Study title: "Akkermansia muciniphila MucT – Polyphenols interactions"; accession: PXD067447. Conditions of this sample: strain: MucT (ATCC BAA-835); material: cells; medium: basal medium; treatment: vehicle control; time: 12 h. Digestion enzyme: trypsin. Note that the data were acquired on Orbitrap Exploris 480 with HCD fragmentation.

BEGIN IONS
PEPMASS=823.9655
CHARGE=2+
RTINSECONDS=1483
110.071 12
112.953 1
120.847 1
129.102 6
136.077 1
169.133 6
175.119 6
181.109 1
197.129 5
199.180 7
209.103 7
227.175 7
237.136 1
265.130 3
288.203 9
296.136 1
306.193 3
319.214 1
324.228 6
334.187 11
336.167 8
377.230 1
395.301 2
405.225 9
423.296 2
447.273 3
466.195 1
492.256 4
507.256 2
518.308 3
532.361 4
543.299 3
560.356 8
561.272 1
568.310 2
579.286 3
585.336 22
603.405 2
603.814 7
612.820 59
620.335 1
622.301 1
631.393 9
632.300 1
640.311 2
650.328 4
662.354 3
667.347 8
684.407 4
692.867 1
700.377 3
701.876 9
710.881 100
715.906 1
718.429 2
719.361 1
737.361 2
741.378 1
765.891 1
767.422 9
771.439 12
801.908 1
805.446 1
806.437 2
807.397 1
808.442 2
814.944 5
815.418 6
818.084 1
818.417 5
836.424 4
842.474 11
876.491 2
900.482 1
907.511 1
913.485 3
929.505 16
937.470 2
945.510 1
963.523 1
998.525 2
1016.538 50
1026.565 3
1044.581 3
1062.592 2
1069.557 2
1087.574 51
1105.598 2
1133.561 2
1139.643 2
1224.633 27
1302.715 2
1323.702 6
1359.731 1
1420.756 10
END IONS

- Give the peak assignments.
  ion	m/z
y(1)	175.12
y(2)	288.20
y(5)	585.34
y(6)	684.41
y(7)	771.44
y(8)	842.47
y(9)	929.51
y(10)	1016.54
y(11)	1087.57
y(12)	1224.63
y(12)^2	612.82
y(13)	1323.70
y(13)^2	662.35
y(14)	1420.76
y(14)^2	710.88
y(15)^2	767.42
b(2)	227.18
b(3)	324.23
b(4)	423.30
b(5)	560.36
b(6)	631.39
b(7)	718.43
b(9)	876.49
b(10)	963.52
b(11)	1062.59
b(14)	1359.73
y(5)-NH3	568.31
y(10)-H2O	998.53
y(11)-H2O	1069.56
y(12)-H2O^2	603.81
y(14)-H2O^2	701.88
b(10)-H2O	945.51
b(11)-H2O	1044.58
a(2)	199.18
a(4)	395.30
a(5)	532.36
internal-PV-CO	169.13
internal-HA-CO	181.11
internal-PV	197.13
internal-HA	209.10
internal-VH	237.14
internal-HAS	296.14
internal-PVH	334.19
internal-PVHA	405.23
internal-LPVH	447.27
internal-PVHAS	492.26
internal-PVHASS	579.29
immonium H	110.07

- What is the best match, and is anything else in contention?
  LLPVHASSASVPAELR
Certainty: high, 99%

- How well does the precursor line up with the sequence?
  Theory gives m/z 823.9649; the error is then +0.8 ppm.